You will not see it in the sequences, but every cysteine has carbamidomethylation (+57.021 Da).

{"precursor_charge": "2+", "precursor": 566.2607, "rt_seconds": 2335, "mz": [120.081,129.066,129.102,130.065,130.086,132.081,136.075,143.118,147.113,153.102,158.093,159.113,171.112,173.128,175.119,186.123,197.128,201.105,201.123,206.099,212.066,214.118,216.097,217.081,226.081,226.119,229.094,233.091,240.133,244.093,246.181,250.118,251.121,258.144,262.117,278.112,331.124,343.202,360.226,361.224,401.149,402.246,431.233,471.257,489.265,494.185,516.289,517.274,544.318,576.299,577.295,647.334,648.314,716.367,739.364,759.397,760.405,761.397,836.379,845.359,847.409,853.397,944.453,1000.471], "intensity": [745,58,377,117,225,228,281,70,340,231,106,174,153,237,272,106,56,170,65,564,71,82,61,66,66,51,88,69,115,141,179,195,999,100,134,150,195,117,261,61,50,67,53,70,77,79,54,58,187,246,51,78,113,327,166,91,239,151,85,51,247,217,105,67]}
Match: MFNYSENVK
Confidence: 99%
PTMs: none | Monoisotopic mass: 1130.5066 Da | Precursor error: +0.2 ppm | Cleavages seen: 8 of 8 | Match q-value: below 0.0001 | Source protein: Type VI secretion system contractile sheath large subunit (PMI0748, B4ET60) | Location: 265-273
Peak assignments: 251.121 is a2 | 120.081 is F immonium | 129.102 is y1-H2O | 147.113 is y1 | 136.075 is Y immonium | 360.226 is y3 | 576.299 is y5 | 130.086 is y1-NH3 | 853.397 is y7 | 331.124 is int SEN | 246.181 is y2 | 739.364 is y6 | 343.202 is y3-NH3 | 836.379 is y7-NH3 | 494.185 is int NYSE | 489.265 is y4 | 471.257 is y4-H2O | 1000.471 is y8
Looks chimeric with: SVPMGDLAGQR [z=2] - 175.119 is y1 | 431.233 is y4 | 544.318 is y5 | 716.367 is y7 | 847.409 is y8

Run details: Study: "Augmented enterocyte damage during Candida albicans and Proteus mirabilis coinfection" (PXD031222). Organisms in this study: Candida albicans and Proteus mirabilis HI4320. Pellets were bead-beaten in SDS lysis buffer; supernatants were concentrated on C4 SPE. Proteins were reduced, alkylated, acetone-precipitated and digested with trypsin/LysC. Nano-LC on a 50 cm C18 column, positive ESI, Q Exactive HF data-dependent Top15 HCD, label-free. Sample conditions: strain: HI4320; medium: KBM cell culture medium; treatment: none (unconditioned medium); time: 5 h. Enzyme used for proteolysis: trypsin. The instrument was Q Exactive HF.